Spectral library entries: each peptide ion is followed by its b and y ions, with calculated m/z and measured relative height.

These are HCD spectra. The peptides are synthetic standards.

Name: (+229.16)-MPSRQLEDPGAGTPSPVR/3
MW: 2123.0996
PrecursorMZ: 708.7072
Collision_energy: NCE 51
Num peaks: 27
175.119 74 y1
186.124 2 y3(2+)
274.187 3 y2
278.166 2 y5(2+)
351.202 20 b4(2+)
361.211 100 b1
371.240 17 y3
392.719 2 y8(2+)
415.231 4 b5(2+)
458.263 15 b2
471.773 2 b6(2+)
536.295 9 b7(2+)
545.295 21 b3
555.325 23 y5
593.808 54 b8(2+)
642.334 4 b9(2+)
656.373 15 y6
670.845 10 b10(2+)
701.397 12 b4
712.362 2 y14(2+)
713.394 5 y7
734.874 3 b12(2+)
784.431 17 y8
841.453 9 y9
938.505 38 y10
1071.582 4 b7
1186.609 7 b8

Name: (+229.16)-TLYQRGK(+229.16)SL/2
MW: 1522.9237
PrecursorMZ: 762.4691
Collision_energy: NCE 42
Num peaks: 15
331.218 100 b1
444.302 72 b2
576.392 13 y3
597.364 9 y8(2+)
607.365 59 b3
633.413 60 y4
653.406 14 b7(2+)
696.922 13 b8(2+)
735.424 36 b4
789.514 13 y5
891.525 20 b5
917.573 12 y6
948.546 17 b6
1080.636 24 y7
1193.720 28 y8

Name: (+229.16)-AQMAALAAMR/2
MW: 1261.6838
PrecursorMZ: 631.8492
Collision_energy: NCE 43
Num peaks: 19
175.119 100 y1
301.207 50 b1
306.159 11 y2
316.681 5 y6(2+)
352.200 4 y7(2+)
377.197 11 y3
429.266 51 b2
448.234 13 y4
560.306 38 b3
561.318 13 y5
631.344 59 b4
632.355 55 y6
702.381 98 b5
703.392 37 y7
815.465 31 b6
834.432 12 y8
886.502 22 b7
957.539 7 b8
962.491 13 y9

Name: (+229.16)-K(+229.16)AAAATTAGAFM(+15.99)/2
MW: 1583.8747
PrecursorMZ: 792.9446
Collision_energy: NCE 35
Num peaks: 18
166.053 32 y1
313.122 39 y2
486.816 17 b6(2+)
512.217 4 y5
537.340 29 b7(2+)
572.858 27 b8(2+)
587.428 7 b1
601.369 100 b9(2+)
636.887 46 b10(2+)
658.465 7 b2
710.422 7 b11(2+)
729.502 9 b3
800.539 11 b4
871.577 10 b5
972.624 8 b6
1073.672 7 b7
1144.709 6 b8
1201.730 8 b9

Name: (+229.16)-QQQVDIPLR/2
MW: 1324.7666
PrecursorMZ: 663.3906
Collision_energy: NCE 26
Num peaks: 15
175.119 19 y1
358.229 11 b1
385.256 13 y3
486.287 5 b2
498.340 99 y4
613.367 3 y5
614.346 5 b3
712.435 3 y6
713.414 6 b4
828.441 100 b5
840.494 4 y7
941.525 22 b6
968.552 8 y8
1038.578 1 b7
1151.662 9 b8

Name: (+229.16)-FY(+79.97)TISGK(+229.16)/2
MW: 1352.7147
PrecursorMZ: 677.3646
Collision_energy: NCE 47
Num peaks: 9
376.276 37 y1
377.239 100 b1
433.297 51 y2
520.329 81 y3
620.268 52 b2
633.413 23 y4
721.316 37 b3
734.461 14 y5
834.400 9 b4

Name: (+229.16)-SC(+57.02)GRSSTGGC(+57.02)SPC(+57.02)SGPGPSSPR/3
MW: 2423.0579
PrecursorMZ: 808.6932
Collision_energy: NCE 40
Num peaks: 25
175.119 25 y1
272.172 29 y2
317.202 13 b1
345.681 14 b4(2+)
359.204 13 y3
511.748 9 b8(2+)
534.254 12 b3
540.259 12 b9(2+)
543.289 28 y5
600.310 26 y6
620.274 25 b10(2+)
663.790 39 b11(2+)
697.363 56 y7
754.384 41 y8
792.332 24 b13(2+)
835.848 12 b14(2+)
841.416 61 y9
864.359 27 b15(2+)
941.396 29 b17(2+)
1001.447 43 y10
1054.439 15 y21(2+)
1098.500 100 y11
1125.480 11 b21(2+)
1185.532 20 y12
1326.573 7 b11

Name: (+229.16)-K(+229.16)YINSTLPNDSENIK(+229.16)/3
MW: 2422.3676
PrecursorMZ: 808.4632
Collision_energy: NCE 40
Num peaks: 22
294.218 10 b1(2+)
375.749 23 b2(2+)
376.276 100 y1
432.291 26 b3(2+)
489.313 66 b4(2+)
532.829 73 b5(2+)
573.304 6 y8(2+)
583.353 64 b6(2+)
587.428 31 b1
603.403 43 y3
639.895 10 b7(2+)
732.445 15 y4
750.491 22 b2
819.477 32 y5
863.576 10 b3
934.504 16 y6
977.618 26 b4
1048.547 16 y7
1064.651 21 b5
1145.600 51 y8
1165.698 21 b6
1278.782 9 b7

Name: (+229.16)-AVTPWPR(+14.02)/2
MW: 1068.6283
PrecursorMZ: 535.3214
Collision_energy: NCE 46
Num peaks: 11
189.135 25 y1
286.187 14 y2
301.207 49 b1
400.276 53 b2
472.267 1 y3
501.323 100 b3
569.319 13 y4
598.376 1 b4
670.367 2 y5
769.436 5 y6
784.456 6 b5

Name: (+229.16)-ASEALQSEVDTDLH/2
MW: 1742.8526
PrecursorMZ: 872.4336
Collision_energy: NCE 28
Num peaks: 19
156.077 100 y1
269.161 43 y2
301.207 6 b1
384.188 8 y3
485.235 18 y4
517.282 11 b3
588.319 16 b4
600.262 11 y5
699.331 7 y6
701.403 21 b5
829.462 29 b6
915.405 3 y8
916.494 7 b7
1045.536 21 b8
1144.605 12 b9
1259.632 17 b10
1360.679 4 b11
1475.706 30 b12
1588.790 17 b13

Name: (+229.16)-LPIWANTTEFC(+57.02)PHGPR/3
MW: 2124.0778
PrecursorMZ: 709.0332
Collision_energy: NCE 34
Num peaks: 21
175.119 41 y1
272.172 6 y2
282.156 12 y5(2+)
329.193 25 y3
343.254 43 b1
435.706 10 y7(2+)
440.307 6 b2
466.252 8 y4
553.391 100 b3
563.305 61 y5
723.336 35 y6
739.470 58 b4
810.508 48 b5
870.404 49 y7
924.550 16 b6
999.447 30 y8
1025.598 7 b7
1100.494 31 y9
1201.542 15 y10
1255.688 9 b9
1315.585 12 y11

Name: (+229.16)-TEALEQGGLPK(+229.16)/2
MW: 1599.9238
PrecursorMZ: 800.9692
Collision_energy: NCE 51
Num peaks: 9
331.218 47 b1
376.276 23 y1
460.260 100 b2
473.328 37 y2
531.298 55 b3
644.382 17 b4
773.424 10 b5
901.483 3 b6
958.504 2 b7

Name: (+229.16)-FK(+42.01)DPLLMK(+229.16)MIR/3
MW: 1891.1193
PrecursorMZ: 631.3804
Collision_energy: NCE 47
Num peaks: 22
175.119 55 y1
274.176 4 b2(2+)
288.203 7 y2
331.689 11 b3(2+)
377.239 27 b1
380.216 2 b4(2+)
419.243 8 y3
454.275 2 y5(2+)
510.817 2 y6(2+)
547.344 25 b2
567.359 2 y7(2+)
615.885 18 y8(2+)
662.371 100 b3
737.449 3 b8(2+)
759.424 10 b4
776.501 3 y4
872.508 11 b5
907.542 7 y5
985.592 6 b6
1020.626 6 y6
1133.710 3 y7
1230.763 9 y8